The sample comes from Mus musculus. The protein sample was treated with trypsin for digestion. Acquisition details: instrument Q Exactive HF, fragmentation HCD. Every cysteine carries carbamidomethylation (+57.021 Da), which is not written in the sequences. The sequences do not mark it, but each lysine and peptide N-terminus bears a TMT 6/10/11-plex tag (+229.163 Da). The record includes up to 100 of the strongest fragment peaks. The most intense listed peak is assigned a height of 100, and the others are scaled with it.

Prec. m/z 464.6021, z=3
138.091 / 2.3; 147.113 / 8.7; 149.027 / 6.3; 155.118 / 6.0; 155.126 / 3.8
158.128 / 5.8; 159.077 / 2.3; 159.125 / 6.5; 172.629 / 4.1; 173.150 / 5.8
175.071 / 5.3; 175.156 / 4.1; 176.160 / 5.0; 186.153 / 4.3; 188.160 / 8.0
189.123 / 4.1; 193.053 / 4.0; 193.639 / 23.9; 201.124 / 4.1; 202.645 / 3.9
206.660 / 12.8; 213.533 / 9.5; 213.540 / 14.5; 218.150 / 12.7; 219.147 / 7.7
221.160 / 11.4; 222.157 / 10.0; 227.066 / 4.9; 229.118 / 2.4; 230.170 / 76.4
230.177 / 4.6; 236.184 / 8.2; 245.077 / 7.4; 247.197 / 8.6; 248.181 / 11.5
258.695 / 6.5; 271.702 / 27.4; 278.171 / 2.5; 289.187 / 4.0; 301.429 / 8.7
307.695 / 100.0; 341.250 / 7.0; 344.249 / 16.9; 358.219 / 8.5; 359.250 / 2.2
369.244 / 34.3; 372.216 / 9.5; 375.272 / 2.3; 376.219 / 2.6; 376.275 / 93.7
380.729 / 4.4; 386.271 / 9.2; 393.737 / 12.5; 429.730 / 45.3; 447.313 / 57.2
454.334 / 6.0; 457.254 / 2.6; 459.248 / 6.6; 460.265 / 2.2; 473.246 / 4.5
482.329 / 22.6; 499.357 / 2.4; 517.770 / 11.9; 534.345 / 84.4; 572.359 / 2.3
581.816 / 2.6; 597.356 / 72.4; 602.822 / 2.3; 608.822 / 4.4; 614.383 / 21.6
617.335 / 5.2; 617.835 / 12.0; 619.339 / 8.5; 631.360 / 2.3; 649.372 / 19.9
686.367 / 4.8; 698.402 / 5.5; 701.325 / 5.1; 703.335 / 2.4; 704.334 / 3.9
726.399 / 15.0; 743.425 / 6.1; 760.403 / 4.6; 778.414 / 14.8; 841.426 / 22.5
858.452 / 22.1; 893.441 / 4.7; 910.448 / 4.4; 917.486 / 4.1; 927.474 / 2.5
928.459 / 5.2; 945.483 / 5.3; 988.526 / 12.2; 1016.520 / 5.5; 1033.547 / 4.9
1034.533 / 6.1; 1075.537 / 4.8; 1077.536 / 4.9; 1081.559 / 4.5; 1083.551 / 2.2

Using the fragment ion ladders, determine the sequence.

Neutral mass 1390.784 Da (precursor m/z 464.6021, 3+).

Beginning at water plus a proton (19.018), read the y ions from the C-terminus:
y1 376.275: +357.257 = K(+229.16)
y2 447.313: +71.038 = A
y3 534.345: +87.032 = S
y4 649.372: +115.027 = D
y5 778.414: +129.042 = E
y6 893.441: +115.027 = D
What is left from the last y ion to MH+: 498.35 = a mass that would fit L/I + R, after taking off the terminal +229.16

b-ion ladder, read starting at the N-terminus, from a single proton (1.007):
b1 386.271: +385.264 = R with the terminal +229.16
b2 499.357: +113.086 = L/I
b3 614.383: +115.026 = D
b4 743.425: +129.042 = E
b5 858.452: +115.027 = D
b6 945.483: +87.031 = S
b7 1016.520: +71.037 = A
From the final b ion to the whole peptide (MH+ minus water): 357.26 = K(+229.16)

The matching sequence is RLDEDSAK, which has a calculated mass of 1390.782 Da. Telling L from I takes more than these masses.

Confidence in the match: secure
Assignments: y1 376.275, y2 447.313, y3 534.345, y4 649.372, y5 778.414, y6 893.441, b1 386.271, b1^2 193.639, b2 499.357, b3 614.383, b3^2 307.695, b4 743.425, b4^2 372.216, b5 858.452, b5^2 429.730, b6 945.483, b6^2 473.246, b7 1016.520, y1-17 359.250, y4-18 631.360, y5-18 760.403, b2-17 482.329, b3-17 597.356, b4-17 726.399, b5-17 841.426, b6-18 927.474, b6-17 928.459, a6 917.486, a7 988.526, internal-SA 159.077, internal-LD-28 201.124, internal-DE-18 227.066, internal-LD 229.118, internal-DE 245.077, tag ion 230.170